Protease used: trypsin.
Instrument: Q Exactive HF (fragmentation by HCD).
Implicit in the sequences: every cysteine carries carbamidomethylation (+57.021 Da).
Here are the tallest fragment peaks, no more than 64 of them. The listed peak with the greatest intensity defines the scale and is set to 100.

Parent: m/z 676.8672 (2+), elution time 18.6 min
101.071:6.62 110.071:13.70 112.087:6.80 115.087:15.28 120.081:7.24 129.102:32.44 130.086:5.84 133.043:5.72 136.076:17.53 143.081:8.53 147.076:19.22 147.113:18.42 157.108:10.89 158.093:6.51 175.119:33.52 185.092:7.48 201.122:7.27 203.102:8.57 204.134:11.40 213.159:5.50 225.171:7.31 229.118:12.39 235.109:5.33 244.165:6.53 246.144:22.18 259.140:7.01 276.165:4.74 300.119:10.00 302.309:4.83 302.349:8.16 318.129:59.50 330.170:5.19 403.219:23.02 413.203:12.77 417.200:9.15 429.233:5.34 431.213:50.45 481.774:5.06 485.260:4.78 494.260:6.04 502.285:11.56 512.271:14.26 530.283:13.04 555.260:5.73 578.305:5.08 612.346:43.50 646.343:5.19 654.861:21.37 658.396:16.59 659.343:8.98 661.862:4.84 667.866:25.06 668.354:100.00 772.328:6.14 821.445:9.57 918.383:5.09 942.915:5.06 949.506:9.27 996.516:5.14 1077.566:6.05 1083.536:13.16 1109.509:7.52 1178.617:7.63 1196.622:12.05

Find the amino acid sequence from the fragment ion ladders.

Neutral precursor mass: 1351.720 Da, from m/z 676.8672 at charge 2+.

Reading from the C-terminal end, the y series starts at water plus a proton (19.018):
y1 175.119: +156.101 = R
y2 276.165: +101.046 = T
y 996.516: +720.351 = an unassigned stretch
y 1083.536: +87.020 = S
y 1196.622: +113.086 = L/I
The last y ion falls 156.11 short of MH+, which corresponds to R

b series, read from the N-terminus, starting from a proton (1.007):
b 658.396: +657.389 = an unassigned stretch
b 821.445: +163.049 = Y
b 949.506: +128.061 = Q
b 1077.566: +128.060 = Q
b 1178.617: +101.051 = T
Mass difference, last b ion to MH+ minus H2O: 156.10 = R

The complement of y 996.516 lies 301.18 from b 658.396: an unassigned stretch

Sequence with mass gaps: RLS[gap 301.18]YQQTR. Read L as L or I.

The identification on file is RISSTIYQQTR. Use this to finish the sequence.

STI accounts for the 301.18 gap (calc. 301.164).
Its calculated mass is 1351.721 Da, and the precursor gives 1351.720.

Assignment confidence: 99%
Labelled peaks:
101.071  immonium Q
112.087  immonium R-NH3
136.076  immonium Y
157.108  y1-H2O
158.093  y1-NH3
175.119  y1
259.140  y2-NH3
276.165  y2
530.283  b9-H2O++
658.396  b6
667.866  p-H2O++
668.354  p-NH3++
821.445  b7
949.506  b8
996.516  y8
1077.566  b9
1083.536  y9
1178.617  b10
1196.622  y10